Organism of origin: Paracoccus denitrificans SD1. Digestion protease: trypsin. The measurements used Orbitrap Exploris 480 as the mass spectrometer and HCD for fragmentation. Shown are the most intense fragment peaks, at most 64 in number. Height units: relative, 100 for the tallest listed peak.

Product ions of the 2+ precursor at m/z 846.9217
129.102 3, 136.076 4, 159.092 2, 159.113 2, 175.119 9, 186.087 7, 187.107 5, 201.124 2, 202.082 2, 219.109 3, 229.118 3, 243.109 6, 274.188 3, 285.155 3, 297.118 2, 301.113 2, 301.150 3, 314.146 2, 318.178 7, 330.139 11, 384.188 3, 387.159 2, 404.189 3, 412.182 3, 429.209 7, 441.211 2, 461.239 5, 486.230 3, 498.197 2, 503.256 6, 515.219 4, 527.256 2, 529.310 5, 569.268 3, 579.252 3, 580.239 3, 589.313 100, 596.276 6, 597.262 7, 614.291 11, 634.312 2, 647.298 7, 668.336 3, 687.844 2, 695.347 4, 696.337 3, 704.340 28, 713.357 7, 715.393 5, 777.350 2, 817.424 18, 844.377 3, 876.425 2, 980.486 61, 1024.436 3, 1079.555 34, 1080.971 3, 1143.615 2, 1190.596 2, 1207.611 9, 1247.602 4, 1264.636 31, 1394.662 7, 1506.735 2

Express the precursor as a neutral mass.
It comes to 1691.829 Da, via (m/z − 1.00728) × 2.

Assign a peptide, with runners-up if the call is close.
VSGGQGQVYIDPSMVR
Est. probability: 99%
Not ruled out: none

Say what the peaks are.
mz,ion
175.119,y1
274.188,y2
589.313,y5
704.340,y6
817.424,y7
980.486,y8
1079.555,y9
1207.611,y10
1264.636,y11
1506.735,y14
187.107,b2
301.150,b4
429.209,b5
486.230,b6
614.291,b7
713.357,b8
876.425,b9
1190.596,y10-NH3
1247.602,y11-NH3
687.844,y12-H2O 2+
412.182,b5-NH3
596.276,b7-H2O
597.262,b7-NH3
695.347,b8-H2O
696.337,b8-NH3
159.113,a2
186.087,internal-GQ
201.124,internal-ID-CO
202.082,internal-SGG
229.118,internal-ID
243.109,internal-GGQ
285.155,internal-GQV
314.146,internal-QGQ
330.139,internal-SGGQ
136.076,imm(Y)

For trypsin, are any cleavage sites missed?
Zero.

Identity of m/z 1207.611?
m/z 1207.611 is assigned as y10, that is, the last 10 residues (QVYIDPSMVR), charge 1+.